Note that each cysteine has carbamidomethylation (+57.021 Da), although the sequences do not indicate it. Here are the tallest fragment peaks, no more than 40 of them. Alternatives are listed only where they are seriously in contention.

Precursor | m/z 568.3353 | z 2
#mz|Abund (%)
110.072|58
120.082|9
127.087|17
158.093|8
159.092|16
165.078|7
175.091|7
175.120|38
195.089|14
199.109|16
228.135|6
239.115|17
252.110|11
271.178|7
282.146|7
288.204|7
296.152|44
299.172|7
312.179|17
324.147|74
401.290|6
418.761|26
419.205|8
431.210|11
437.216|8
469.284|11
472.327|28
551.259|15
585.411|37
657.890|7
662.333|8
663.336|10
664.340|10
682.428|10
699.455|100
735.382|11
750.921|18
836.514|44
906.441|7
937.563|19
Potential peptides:
  [Acetyl]-GVTHNIALLR 0.99
PTMs: acetylation on the N-terminus
Theoretical neutral mass: 1134.6509 Da
Explained intensity: 66%
Protein match: Propionyl-CoA carboxylase alpha chain, mitochondrial (PCCA, P05165)
Position in protein: 477-486
Measured neutral mass: 1134.656 Da
Order not fixed by the main ion series: G1-V2
Peak identities: 699.46: y6+, 110.07: H immonium, 836.51: y7+, 175.12: y1+, 585.41: y5+, 472.33: y4+, 418.76: y7++, 937.56: y8+, 239.12: internal TH, 199.11: b2+, 551.26: b5+, 469.28: y8++, 735.38: b7+, 252.11: internal HN, 682.43: y6-NH3+, 664.34: b6+, 437.22: b4+, 419.21: b4-H2O+, 158.09: y1-NH3+, 271.18: y2-NH3+, 282.15: b3-H2O+, 288.20: y2+, 299.17: internal NIA, 401.29: y3+, 228.14: internal NI

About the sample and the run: This sample is of Homo sapiens origin. Cleavage enzyme: trypsin. Dissociation method: HCD.